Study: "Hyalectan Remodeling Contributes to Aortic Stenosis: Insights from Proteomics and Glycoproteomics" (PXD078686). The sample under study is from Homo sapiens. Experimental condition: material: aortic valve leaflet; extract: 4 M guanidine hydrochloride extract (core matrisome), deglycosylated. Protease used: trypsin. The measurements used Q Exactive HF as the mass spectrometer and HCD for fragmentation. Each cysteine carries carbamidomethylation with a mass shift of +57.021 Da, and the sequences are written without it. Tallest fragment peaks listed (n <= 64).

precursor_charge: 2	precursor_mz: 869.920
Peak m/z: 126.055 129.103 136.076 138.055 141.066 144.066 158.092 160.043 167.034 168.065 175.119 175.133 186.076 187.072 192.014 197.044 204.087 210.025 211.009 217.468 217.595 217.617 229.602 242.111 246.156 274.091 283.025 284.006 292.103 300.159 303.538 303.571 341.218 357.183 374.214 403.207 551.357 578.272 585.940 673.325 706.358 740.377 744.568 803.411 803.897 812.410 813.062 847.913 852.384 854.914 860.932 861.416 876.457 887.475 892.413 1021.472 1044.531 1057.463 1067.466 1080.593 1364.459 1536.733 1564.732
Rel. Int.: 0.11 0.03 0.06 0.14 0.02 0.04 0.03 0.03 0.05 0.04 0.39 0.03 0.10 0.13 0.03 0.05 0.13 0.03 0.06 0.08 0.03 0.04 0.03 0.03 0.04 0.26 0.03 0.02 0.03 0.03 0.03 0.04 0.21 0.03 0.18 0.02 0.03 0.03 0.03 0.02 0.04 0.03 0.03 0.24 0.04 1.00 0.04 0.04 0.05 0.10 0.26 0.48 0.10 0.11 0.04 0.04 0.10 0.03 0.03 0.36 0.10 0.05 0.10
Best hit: DALSSVQESQVAQQAR with a sodium ion in place of a proton (+21.982 Da); the site is not settled (90%)
Protein match: Apolipoprotein C-III (APOC3, P02656)
Position in protein: 45-60
Organism: Homo sapiens
Peak labels:
ion	m/z
y15++	812.410
precursor-NH3++	861.416
y1	175.119
y15-H2O++	803.411
y3	374.214
b2	187.072
y8	887.475
b15	1564.732
b8	852.384
a15	1536.733
y2	246.156
y15-NH3++	803.897
y9-NH3	1021.472
y1-NH3	158.092
b10	1067.466
b3	300.159
y3-NH3	357.183